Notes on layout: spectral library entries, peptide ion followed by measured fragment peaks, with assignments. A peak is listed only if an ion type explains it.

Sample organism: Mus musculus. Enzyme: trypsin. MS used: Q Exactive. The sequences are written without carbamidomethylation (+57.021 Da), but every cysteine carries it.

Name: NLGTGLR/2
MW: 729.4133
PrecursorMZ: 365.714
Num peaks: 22
112.087 7 immonium R-NH3
141.066 5 internal-GT-H2O
143.118 11 internal-LG-CO
158.092 26 y1-NH3
159.076 4 internal-GT
171.113 6 internal-LG
175.119 51 y1
198.087 11 internal-GTG-H2O
200.139 99 a2
211.108 7 b2-NH3
216.097 4 internal-GTG
228.134 11 b2
243.144 3 y5-H2O 2+
271.176 7 y2-NH3
288.203 5 y2
328.197 10 y3-NH3
345.224 22 y3
446.272 15 y4
485.283 9 y5-H2O
486.265 7 y5-NH3
503.293 100 y5
616.380 5 y6
Match confidence: near certain

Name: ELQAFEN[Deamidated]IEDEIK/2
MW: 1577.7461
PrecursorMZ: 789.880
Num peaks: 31
101.071 87 immonium Q
102.055 15 a1
120.081 100 immonium F
129.102 29 y1-H2O
130.086 20 y1-NH3
147.113 33 y1
172.108 16 internal-QA-CO
191.117 11 internal-AF-CO
200.103 13 internal-QA
215.139 66 a2
219.113 10 internal-AF
225.123 46 b2-H2O
242.149 19 internal-LQ
243.134 17 b2
245.076 14 internal-EN[Deamidated]
260.196 28 y2
277.118 13 internal-FE
353.181 71 b3-H2O
358.160 14 internal-EN[Deamidated]I
371.192 17 b3
374.119 12 internal-EDE
389.238 10 y3
392.143 20 internal-FEN[Deamidated]
424.217 13 b4-H2O
504.265 31 y4
633.306 23 y5
746.390 14 y6
861.413 16 y7
990.461 23 y8
1137.531 19 y9
1208.565 15 y10
Match confidence: near certain

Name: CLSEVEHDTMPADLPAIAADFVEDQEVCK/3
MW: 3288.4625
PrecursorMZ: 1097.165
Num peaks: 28
120.081 17 immonium F
133.043 18 a1
141.102 40 internal-PA-CO
147.112 13 y1
169.097 81 internal-PA
244.093 12 internal-DQ
246.127 22 a2
274.121 13 b2
282.181 31 internal-LPA
284.124 100 internal-PAD
307.143 41 y2
353.217 17 internal-PAIA
389.181 12 y3-NH3
397.207 15 internal-PADL
406.210 18 y3
539.283 18 internal-PAIAAD
663.311 14 y5
743.299 17 b13 2+
778.336 13 y6
907.379 24 y7
1006.450 11 y8
1071.440 14 b9
1153.510 14 y9
1202.483 36 b10
1339.574 18 y11
1410.613 16 y12
1485.588 19 b13
1598.674 15 b14
Match confidence: near certain

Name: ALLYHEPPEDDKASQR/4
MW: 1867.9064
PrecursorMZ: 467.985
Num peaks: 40
101.071 13 immonium Q
102.055 11 immonium E
110.072 83 immonium H
112.087 9 immonium R-NH3
136.076 37 immonium Y
157.133 100 a2
158.092 7 y1-NH3
175.119 70 y1
185.128 22 b2
199.108 17 internal-EP-CO
209.092 12 internal-EP-H2O
227.102 15 internal-EP
239.113 18 internal-HE-CO
244.129 5 internal-DK
249.098 14 internal-HE-H2O
267.108 27 internal-HE
273.134 9 internal-YH-CO
286.152 4 y2-NH3
295.174 11 y5 2+
301.129 30 internal-YH
324.155 5 internal-EPP
342.129 8 internal-PED
352.687 10 y6 2+
390.209 27 y3
414.214 19 internal-LYH
430.171 16 internal-YHE
439.181 14 internal-PPED
461.246 60 y4
470.219 7 y12 3+
523.249 30 y9 2+
543.255 5 internal-LYHE
554.208 10 internal-PPEDD
571.775 45 y10 2+
589.342 22 y5
627.290 11 y11-H2O 2+
704.368 14 y6
819.397 14 y7
948.436 9 y8
1045.491 17 y9
1142.544 17 y10
Match confidence: near certain